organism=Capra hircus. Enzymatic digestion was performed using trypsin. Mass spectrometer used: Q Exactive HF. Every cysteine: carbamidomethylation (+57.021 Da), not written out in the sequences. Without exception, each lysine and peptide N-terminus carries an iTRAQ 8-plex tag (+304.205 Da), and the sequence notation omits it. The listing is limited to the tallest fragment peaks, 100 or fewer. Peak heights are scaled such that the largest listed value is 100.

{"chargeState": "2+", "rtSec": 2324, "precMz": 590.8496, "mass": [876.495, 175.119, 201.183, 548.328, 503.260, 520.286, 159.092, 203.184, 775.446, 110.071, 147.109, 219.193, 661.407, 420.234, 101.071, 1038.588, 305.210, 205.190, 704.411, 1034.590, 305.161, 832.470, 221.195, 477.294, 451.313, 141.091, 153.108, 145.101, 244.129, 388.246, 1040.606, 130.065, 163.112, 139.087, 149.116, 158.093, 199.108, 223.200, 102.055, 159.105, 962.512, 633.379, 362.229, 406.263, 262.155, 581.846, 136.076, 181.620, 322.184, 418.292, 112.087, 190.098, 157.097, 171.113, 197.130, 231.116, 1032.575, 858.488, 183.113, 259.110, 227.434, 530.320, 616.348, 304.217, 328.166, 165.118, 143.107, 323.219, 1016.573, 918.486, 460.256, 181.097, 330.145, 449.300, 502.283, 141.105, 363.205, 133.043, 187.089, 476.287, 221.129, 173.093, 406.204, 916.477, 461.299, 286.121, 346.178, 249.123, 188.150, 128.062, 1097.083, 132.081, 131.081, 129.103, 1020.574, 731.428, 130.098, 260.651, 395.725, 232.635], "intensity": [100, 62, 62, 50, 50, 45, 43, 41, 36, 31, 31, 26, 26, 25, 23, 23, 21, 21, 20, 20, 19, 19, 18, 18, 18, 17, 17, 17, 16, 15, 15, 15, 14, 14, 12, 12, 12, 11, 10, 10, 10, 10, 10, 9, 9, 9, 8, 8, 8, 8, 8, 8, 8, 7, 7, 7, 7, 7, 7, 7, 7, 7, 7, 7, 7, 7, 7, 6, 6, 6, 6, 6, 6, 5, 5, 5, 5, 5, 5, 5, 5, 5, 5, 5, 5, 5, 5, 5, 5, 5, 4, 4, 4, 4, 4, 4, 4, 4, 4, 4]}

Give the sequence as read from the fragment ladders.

A neutral mass of 1179.685 Da follows from the precursor at m/z 590.8496 with charge 2+.

Stepping through the y ions from the C-terminus, beginning from water plus a proton (19.018):
y1 175.119: +156.101 = R
y2 322.184: +147.065 = F
y4 520.286: +198.102 = a gap that could be P + T
y5 633.379: +113.093 = L/I
y6 704.411: +71.032 = A
y7 775.446: +71.035 = A
Remainder from the last y ion to MH+: 405.25 = T with the terminal +304.21

Beginning at a proton (1.007), read the b ions from the N-terminus:
b1 406.263: +405.256 = T with the terminal +304.21
b2 477.294: +71.031 = A
b3 548.328: +71.034 = A
b4 661.407: +113.079 = L/I

The steps fix TAAL(198.102 Da)FR, where a mass stands for residues that they leave open. L = Leu or Ile.

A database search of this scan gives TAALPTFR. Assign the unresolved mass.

- PT: calculated 198.100, observed 198.102
Total: 1179.692 Da calculated, 1179.685 Da from the precursor.

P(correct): 0.98
Annotation: y1+ (175.12), y2+ (322.18), y4+ (520.29), y4++ (260.65), y5+ (633.38), y6+ (704.41), y7+ (775.45), b1+ (406.26), b2+ (477.29), b3+ (548.33), b4+ (661.41), y1-NH3+ (158.09), y2-NH3+ (305.16), y3-NH3+ (406.20), y4-H2O+ (502.28), y4-NH3+ (503.26), y5-NH3+ (616.35), b3-H2O+ (530.32), a2+ (449.30), prec-H2O++ (581.85), internal PTF-H2O (328.17), internal PTF (346.18), imm(R-NH3) (112.09), whole tag (305.21)